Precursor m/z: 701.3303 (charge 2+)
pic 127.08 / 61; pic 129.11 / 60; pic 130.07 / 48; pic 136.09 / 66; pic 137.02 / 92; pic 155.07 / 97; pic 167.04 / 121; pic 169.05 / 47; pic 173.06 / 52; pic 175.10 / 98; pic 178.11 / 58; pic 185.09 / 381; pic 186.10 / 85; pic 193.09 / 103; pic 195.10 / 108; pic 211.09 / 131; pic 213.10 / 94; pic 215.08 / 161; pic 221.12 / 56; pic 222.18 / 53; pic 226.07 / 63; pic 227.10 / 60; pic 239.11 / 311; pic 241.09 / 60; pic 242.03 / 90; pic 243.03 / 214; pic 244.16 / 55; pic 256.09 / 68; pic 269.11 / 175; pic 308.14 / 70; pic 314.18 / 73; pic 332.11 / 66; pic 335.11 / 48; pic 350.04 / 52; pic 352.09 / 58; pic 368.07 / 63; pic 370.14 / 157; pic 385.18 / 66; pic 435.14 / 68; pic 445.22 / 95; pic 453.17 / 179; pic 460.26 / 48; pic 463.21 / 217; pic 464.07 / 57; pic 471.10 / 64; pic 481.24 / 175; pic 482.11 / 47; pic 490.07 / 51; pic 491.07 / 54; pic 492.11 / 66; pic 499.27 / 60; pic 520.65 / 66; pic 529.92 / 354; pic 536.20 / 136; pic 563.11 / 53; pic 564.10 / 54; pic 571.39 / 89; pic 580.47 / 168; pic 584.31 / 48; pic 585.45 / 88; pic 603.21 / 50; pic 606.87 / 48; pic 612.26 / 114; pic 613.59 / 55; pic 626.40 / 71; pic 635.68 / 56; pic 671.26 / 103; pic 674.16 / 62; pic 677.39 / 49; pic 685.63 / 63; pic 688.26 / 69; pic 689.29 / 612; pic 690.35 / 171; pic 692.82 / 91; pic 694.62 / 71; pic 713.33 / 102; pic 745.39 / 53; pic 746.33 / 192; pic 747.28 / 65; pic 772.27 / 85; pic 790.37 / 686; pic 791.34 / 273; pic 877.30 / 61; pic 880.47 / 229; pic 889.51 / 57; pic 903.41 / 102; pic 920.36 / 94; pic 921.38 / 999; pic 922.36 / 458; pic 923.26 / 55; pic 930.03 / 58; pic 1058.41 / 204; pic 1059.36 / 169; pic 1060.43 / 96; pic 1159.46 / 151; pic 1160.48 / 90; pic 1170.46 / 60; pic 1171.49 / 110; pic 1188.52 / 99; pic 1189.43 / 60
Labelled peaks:
185.09  y1 +R(+10)
332.11  y2 +F
689.29  y5 +PEM
790.37  y6 +T
921.38  y7 +M
1058.41  y8 +H
529.92  y8 2+
1159.46  y9 +T
580.47  y9 2+
243.03  b2 +LE
481.24  b4 +TH
612.26  b5 +M
713.33  b6 +T
167.04  y1-H2O
314.18  y2-H2O
445.22  y3-H2O
671.26  y5-H2O
903.41  y7-H2O
571.39  y9-H2O 2+
215.08  a2
453.17  a4
463.21  y3 or b4-H2O
482.11  b4 13C
690.35  y5 13C
791.34  y6 13C
922.36  y7 13C
1059.36  y8 13C
1160.48  y9 13C
Interpretation: LETHMTPEMFR(+10)
Posterior probability: 99%
Also possible: none in contention
PTMs: a heavy SILAC label on R11; Elemental formula: C54[13C]6H94N12[15N]4O18S2; Calculated monoisotopic mass: 1400.6456 Da; Cleavages seen: 7 of 10; Protein: ATP-dependent RNA helicase A (DHX9, Q08211); Taxon: Homo sapiens; Residues whose order the peaks leave open: L1-E2, P7-M9

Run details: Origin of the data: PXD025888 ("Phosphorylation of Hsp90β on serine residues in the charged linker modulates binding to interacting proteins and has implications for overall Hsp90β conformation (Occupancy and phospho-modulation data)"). Taxon: Homo sapiens. MS instrument: Orbitrap Fusion. Fragment masses are of low resolution, good to about 0.5 m/z.